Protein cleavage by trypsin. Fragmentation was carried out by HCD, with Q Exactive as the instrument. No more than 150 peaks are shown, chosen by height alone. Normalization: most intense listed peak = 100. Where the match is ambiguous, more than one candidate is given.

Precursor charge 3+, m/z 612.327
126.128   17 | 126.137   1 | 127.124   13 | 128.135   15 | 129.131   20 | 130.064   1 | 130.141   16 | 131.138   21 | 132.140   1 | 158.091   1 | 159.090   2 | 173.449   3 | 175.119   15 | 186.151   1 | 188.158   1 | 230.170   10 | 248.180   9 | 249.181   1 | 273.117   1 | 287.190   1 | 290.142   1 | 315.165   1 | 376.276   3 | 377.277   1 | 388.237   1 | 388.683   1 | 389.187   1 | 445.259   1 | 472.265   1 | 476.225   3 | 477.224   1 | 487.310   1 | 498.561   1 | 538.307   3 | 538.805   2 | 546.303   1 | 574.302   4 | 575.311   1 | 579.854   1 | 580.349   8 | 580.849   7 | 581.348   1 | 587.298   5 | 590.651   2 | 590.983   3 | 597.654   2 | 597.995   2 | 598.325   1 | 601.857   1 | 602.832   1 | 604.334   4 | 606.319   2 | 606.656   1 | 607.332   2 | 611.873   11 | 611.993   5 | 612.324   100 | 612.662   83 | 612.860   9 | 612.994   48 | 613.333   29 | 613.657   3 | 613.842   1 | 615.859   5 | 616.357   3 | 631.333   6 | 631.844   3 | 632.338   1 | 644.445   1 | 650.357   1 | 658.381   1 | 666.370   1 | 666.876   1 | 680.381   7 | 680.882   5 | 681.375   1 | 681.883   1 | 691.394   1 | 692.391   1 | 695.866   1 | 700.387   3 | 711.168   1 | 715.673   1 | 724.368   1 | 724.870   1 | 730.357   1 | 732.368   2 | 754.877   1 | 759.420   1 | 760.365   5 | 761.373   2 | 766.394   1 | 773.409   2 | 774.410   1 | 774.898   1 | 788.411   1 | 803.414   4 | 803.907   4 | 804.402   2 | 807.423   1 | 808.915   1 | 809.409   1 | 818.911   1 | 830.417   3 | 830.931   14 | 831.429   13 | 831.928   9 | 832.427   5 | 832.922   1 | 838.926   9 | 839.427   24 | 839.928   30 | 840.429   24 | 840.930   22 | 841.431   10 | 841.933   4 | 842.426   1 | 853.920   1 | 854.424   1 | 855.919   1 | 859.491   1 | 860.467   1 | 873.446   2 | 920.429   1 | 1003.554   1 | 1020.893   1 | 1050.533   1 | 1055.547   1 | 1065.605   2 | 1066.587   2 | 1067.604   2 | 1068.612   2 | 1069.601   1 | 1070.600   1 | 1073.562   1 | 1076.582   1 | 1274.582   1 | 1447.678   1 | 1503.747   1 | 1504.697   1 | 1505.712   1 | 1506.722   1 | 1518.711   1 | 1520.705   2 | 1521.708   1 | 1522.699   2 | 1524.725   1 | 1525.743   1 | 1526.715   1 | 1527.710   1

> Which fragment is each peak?
126.128 reporter ion, 127.124 reporter ion, 128.135 reporter ion, 129.131 reporter ion, 130.141 reporter ion, 131.138 reporter ion, 132.140 reporter ion iso1, 158.091 y1-NH3, 159.090 imm W, 175.119 y1, 230.170 intact tag, 273.117 y2-NH3, 287.190 b1, 290.142 y2, 388.237 b2, 445.259 b3, 476.225 y3, 477.224 y3 iso1, 538.307 y6^2, 538.805 y6^2 iso1, 546.303 a4, 574.302 b4, 602.832 y7^2, 606.319 prec-H2O^3, 606.656 prec-H2O^3 iso1, 607.332 b8-NH3^2, 612.324 prec^3, 612.662 prec^3 iso1, 612.994 prec^3 iso2, 613.333 prec^3 iso3, 615.859 b8^2, 616.357 b8^2 iso1, 631.333 b5, 632.338 b5 iso1, 680.381 b9^2, 680.882 b9^2 iso1, 695.866 y9^2, 724.368 y10^2, 724.870 y10^2 iso1, 732.368 a6, 760.365 b6, 761.373 b6 iso1, 766.394 y11-NH3^2, 773.409 b10^2, 774.898 y11^2, 788.411 internal K[+229.1629]EWD, 830.931 b11^2, 831.429 b11^2 iso1, 831.928 b11^2 iso2, 832.427 b11^2 iso3, 873.446 b7

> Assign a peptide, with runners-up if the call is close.
  [+229.1629]-GTGEGELK[+229.1629]EWDR, probability 99%

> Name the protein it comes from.
Linoleate 9S-lipoxygenase 1 (LOX1, Q06327), residues 187 to 198; it is shared, with other genes numbering 2.

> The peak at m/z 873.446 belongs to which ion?
The ion b7 gives the peak at m/z 873.446; it corresponds to the first 7 residues (GTGEGEL), charge 1+.

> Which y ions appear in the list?
y1, y2, y3, y6, y7, y9, y10 and y11.